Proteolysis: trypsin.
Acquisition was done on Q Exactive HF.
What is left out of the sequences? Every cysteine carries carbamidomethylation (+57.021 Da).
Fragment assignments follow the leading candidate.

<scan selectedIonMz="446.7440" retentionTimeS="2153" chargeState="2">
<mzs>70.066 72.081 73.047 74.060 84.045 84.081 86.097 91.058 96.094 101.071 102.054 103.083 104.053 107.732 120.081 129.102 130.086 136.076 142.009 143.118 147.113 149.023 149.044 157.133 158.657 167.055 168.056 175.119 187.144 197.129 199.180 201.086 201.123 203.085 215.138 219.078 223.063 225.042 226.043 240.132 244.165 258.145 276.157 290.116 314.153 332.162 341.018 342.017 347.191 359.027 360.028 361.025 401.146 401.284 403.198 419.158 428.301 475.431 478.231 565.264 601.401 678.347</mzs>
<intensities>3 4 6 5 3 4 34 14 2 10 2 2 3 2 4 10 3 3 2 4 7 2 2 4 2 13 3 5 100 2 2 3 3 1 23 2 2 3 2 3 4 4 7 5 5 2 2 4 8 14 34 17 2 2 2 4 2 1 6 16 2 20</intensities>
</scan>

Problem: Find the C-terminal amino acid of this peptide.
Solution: Lysine, i.e. K.

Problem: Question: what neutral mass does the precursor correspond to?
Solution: Evaluating 2 × (m/z − 1.00728) gives 891.473 Da.

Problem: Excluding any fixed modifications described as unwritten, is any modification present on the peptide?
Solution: Modifications to report: none.

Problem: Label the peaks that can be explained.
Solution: 147.113 y1 | 276.157 y2 | 347.191 y3 | 478.231 y4 | 565.264 y5 | 678.347 y6 | 215.138 b2 | 129.102 y1-H2O | 130.086 y1-NH3 | 258.145 y2-H2O | 197.129 b2-H2O | 74.060 a1 | 187.144 a2 | 201.086 internal AE | 201.123 internal LS | 203.085 internal MA | 219.078 internal SM | 290.116 internal SMA | 314.153 internal LSM-H2O | 332.162 internal LSM | 403.198 internal LSMA | 419.158 internal SMAE | 84.045 Imm-E-H2O | 84.081 Imm-K-NH3 | 86.097 Imm-L/I | 102.054 Imm-E | 104.053 Imm-M

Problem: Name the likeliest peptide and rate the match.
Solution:
* TLLSMAEK (almost certain, 99%)

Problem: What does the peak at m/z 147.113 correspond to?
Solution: The peak at m/z 147.113 is the ion y1, which here means the last residue (K), charge 1+.

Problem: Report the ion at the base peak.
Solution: m/z 187.144, ion a2, the first 2 residues (TL), charge 1+, minus CO.

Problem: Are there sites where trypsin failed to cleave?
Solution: Count: 0.

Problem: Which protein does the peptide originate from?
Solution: Uncharacterized protein (ASPBRDRAFT_119451, A0A1L9USW0), residues 312 to 319.